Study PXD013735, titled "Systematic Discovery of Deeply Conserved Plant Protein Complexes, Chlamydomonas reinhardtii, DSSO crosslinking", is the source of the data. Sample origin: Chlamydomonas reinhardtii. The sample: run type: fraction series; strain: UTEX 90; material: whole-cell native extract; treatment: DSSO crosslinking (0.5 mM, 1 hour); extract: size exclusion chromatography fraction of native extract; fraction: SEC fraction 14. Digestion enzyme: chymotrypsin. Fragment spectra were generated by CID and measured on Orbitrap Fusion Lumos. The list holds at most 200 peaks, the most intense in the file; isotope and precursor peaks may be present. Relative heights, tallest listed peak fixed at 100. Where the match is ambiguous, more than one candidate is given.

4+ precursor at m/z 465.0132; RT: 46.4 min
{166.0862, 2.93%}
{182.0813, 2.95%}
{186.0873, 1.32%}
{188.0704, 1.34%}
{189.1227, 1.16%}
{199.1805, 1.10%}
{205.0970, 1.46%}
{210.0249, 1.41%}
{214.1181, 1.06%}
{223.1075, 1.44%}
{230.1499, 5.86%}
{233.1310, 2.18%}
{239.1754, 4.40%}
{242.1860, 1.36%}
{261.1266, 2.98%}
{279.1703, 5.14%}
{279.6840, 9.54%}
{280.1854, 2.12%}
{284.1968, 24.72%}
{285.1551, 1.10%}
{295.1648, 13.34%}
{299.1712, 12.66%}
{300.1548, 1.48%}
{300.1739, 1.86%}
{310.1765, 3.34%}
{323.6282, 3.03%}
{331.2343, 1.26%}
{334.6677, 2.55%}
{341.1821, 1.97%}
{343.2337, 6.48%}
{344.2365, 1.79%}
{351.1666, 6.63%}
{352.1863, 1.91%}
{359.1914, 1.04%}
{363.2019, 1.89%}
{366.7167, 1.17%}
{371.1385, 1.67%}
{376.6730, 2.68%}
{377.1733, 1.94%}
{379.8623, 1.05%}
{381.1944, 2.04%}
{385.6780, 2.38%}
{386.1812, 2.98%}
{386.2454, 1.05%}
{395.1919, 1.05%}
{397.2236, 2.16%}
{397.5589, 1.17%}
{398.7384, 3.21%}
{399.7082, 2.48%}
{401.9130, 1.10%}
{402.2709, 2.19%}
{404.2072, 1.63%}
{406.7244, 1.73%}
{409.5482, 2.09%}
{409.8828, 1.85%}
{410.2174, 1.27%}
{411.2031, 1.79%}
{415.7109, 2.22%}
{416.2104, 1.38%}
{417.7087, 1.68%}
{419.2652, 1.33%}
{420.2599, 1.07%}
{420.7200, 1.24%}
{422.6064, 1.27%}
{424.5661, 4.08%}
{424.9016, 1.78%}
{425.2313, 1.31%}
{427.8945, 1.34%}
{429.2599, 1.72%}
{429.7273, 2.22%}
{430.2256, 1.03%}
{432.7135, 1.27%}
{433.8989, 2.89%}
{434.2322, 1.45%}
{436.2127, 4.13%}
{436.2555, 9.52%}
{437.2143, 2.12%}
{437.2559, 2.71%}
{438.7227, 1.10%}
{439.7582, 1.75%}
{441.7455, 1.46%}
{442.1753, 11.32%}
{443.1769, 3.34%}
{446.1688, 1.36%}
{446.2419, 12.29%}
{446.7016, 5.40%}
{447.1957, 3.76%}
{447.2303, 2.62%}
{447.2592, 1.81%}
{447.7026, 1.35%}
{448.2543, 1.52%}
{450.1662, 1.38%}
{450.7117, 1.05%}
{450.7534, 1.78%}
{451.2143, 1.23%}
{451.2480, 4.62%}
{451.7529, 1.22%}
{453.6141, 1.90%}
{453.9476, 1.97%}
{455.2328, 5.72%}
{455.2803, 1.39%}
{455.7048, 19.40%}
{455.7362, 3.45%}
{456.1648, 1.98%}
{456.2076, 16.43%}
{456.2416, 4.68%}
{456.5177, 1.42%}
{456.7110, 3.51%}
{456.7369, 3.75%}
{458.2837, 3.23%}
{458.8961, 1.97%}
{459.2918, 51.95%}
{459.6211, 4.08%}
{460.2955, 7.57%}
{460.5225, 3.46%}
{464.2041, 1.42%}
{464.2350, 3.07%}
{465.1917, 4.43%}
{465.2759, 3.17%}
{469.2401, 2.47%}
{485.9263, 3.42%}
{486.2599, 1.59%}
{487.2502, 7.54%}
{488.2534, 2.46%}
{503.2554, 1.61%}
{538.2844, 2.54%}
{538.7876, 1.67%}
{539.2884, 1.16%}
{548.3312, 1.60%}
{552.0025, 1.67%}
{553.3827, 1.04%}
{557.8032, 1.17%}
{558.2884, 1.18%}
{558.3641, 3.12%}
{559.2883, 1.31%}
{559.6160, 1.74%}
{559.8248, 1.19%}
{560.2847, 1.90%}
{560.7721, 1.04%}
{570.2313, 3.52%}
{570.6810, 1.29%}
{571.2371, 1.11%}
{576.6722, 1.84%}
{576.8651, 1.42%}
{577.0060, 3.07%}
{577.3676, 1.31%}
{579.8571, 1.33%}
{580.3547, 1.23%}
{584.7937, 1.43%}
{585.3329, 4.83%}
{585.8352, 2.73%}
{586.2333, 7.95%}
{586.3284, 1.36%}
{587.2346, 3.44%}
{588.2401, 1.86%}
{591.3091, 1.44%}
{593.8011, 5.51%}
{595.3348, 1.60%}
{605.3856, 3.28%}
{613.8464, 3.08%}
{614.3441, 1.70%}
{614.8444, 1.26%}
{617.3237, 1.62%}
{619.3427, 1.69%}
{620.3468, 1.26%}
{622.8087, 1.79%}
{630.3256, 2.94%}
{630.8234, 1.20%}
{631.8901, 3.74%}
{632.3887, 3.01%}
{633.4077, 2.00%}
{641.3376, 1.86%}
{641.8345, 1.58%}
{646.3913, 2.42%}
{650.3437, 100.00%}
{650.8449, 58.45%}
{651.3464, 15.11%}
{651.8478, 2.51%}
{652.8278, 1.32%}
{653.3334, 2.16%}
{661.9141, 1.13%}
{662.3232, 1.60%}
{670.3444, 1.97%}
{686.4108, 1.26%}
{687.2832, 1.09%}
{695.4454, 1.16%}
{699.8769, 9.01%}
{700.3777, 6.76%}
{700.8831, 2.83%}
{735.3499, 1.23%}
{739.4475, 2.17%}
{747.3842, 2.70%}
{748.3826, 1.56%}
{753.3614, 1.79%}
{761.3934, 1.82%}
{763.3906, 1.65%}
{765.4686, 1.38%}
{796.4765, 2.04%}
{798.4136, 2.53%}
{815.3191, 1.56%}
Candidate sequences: {"AVREDQFRPSLVGAKAL": "90%"}
PTMs: none
Chemical formula: C82H137N25O24
Taxon: Chlamydomonas reinhardtii
Order not fixed by the main ion series: A1-Q6, F7-S10, K15-L17
Assigned peaks: 230.1499: y5++; 279.6840: y6++; 280.1854: y6++ isotope; 331.2343: y3+; 402.2709: y4+; 419.2652: y9-H2O++; 433.8989: b11+++; 434.2322: b11+++ isotope; 459.2918: y5+; 460.2955: y5+ isotope; 485.9263: b13+++; 486.2599: b13+++ isotope; 558.3641: y6+; 579.8571: y11++; 580.3547: y11++ isotope; 584.7937: b10-H2O++; 593.8011: b10++; 641.3376: b11-H2O++; 641.8345: b11-H2O++ isotope; 650.3437: b11++; 650.8449: b11++ isotope; 651.3464: b11++ 2nd isotope; 651.8478: b11++ 3rd isotope; 699.8769: b12++; 700.3777: b12++ isotope; 700.8831: b12++ 2nd isotope